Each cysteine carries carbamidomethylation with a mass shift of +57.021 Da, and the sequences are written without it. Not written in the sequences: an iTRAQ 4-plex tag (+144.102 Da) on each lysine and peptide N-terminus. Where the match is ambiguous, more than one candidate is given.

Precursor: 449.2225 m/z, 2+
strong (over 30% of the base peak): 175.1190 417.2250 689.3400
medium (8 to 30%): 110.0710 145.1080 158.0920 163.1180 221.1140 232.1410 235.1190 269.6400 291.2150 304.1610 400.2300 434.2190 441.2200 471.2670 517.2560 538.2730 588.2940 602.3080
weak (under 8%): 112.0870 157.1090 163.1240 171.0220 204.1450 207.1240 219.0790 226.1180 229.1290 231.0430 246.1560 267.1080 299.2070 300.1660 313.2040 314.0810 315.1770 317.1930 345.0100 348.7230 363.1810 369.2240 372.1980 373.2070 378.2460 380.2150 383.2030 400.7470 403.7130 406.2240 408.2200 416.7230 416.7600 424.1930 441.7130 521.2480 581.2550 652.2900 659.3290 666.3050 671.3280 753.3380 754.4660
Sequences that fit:
#1 SMAM(+15.99)AAR, 99%
Modifications: oxidation on M4
Calculated mass: 896.4330 Da
Backbone bonds with an ion: 6 of 6
Organism: Mus musculus
Order taken from the database: none
Interpreted peaks: imm(R-NH3) = 112.0870 | tag ion = 145.1080 | y1-H2O = 157.1090 | y1-NH3 = 158.0920 | y1 = 175.1190 | a1 = 204.1450 | y2-NH3 = 229.1290 | b1 = 232.1410 | y2 = 246.1560 | y3-NH3 = 300.1660 | y3 = 317.1930 | b2 = 363.1810 | y4-CH4SO = 400.2300 | a3 = 406.2240 | precursor-CH4SO++ = 417.2250 | b3 = 434.2190 | y5-CH4SO = 471.2670 | b4-CH4SO = 517.2560 | b4 = 581.2550 | b5-CH4SO = 588.2940 | y6-CH4SO = 602.3080 | b5 = 652.2900 | b6-CH4SO = 659.3290 | y6 = 666.3050

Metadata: organism=Mus musculus. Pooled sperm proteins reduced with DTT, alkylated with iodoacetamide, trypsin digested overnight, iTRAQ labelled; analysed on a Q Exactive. Experimental condition: material: sperm; itraq mix: Cmtm4 knockout and wild type. Protease used: trypsin. The mass spectrometer used for acquisition was Q Exactive.